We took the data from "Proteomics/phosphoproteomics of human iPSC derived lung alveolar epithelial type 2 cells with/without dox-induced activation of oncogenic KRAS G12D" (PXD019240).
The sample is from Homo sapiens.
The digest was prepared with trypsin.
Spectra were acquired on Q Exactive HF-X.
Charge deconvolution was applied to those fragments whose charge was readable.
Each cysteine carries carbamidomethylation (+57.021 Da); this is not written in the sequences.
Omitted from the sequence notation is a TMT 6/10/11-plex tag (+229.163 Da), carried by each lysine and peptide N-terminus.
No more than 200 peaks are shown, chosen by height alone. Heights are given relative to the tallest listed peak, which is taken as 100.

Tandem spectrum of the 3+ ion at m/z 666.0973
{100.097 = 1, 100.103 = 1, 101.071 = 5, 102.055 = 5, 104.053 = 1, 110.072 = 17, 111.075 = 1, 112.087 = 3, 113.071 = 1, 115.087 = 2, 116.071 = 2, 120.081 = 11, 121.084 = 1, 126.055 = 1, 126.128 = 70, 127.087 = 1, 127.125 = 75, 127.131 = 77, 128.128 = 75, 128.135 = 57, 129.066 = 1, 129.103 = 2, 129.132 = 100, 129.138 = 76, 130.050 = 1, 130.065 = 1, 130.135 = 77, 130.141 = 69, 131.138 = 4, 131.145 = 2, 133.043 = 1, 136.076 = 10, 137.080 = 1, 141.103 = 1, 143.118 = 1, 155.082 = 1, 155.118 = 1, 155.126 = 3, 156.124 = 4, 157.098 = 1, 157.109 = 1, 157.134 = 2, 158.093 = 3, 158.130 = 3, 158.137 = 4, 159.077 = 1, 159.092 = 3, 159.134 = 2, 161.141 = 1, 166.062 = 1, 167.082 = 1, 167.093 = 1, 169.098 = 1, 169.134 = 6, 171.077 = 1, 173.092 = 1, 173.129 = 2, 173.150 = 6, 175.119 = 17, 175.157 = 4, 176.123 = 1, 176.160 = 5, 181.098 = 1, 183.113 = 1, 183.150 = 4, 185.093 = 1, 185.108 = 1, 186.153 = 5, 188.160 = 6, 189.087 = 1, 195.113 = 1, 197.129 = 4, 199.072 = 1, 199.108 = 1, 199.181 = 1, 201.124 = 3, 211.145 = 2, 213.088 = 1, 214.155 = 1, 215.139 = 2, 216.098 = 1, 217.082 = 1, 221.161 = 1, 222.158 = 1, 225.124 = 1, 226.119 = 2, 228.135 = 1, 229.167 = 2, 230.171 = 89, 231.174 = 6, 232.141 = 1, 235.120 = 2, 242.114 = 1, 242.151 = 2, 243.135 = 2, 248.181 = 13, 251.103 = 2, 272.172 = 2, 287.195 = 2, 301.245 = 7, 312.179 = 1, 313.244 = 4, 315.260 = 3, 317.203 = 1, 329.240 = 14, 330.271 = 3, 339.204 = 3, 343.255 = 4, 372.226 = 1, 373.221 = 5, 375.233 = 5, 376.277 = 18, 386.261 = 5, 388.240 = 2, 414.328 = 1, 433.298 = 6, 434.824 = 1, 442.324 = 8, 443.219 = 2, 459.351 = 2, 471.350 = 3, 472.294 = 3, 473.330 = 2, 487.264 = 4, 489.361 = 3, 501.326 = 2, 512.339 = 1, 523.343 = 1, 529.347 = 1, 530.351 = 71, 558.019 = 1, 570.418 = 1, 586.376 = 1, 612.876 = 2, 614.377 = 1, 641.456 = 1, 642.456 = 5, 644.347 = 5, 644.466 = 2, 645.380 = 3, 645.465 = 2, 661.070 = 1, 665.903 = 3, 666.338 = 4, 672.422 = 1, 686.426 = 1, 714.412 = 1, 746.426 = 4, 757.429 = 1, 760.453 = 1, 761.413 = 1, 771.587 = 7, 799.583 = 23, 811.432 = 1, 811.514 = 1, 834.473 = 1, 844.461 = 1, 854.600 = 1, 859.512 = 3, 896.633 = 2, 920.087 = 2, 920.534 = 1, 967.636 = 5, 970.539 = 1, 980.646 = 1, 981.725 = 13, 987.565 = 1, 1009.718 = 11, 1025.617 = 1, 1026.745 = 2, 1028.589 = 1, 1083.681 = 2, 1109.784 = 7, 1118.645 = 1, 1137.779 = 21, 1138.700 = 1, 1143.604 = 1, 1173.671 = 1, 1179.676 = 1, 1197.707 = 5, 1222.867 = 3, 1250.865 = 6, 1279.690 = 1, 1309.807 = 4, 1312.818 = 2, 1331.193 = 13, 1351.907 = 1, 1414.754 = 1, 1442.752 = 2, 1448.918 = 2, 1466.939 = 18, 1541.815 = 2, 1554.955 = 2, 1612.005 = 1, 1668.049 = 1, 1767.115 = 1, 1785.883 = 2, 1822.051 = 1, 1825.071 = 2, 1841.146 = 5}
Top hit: VLKPIQLTDPGK
ID confidence: near certain, 99%
Close rivals: none
Modified residues: only the fixed ones
Elemental formula: C84[13C]12H165N18[15N]3O23
Monoisotopic mass: 1995.2701 Da
Precursor error: -0.0 ppm
Intensity explained: 74%
Bonds covered: 11 of 11
Observed mass: 1995.270 Da
Residues the ladder does not order: none
Identified fragments:
mz,ion
376.277,y1
433.298,y2
530.351,y3
645.380,y4
746.426,y5
859.512,y6
987.565,y7
1197.707,y9
1554.955,y10
1668.049,y11
329.240,b1
442.324,b2
799.583,b3
896.633,b4
1009.718,b5
1137.779,b6
1250.865,b7
1351.907,b8
1466.939,b9
512.339,y3-H2O
970.539,y7-NH3
1448.918,b9-H2O
301.245,a1
414.328,a2
771.587,a3
981.725,a5
1109.784,a6
1222.867,a7
339.204,int PIQ
101.071,Imm-Q
230.171,tag ion
126.128,reporter
127.125,reporter
127.131,reporter
128.128,reporter
128.135,reporter
129.132,reporter
129.138,reporter
130.135,reporter
130.141,reporter
131.138,reporter
131.145,reporter
231.174,tag ion 13C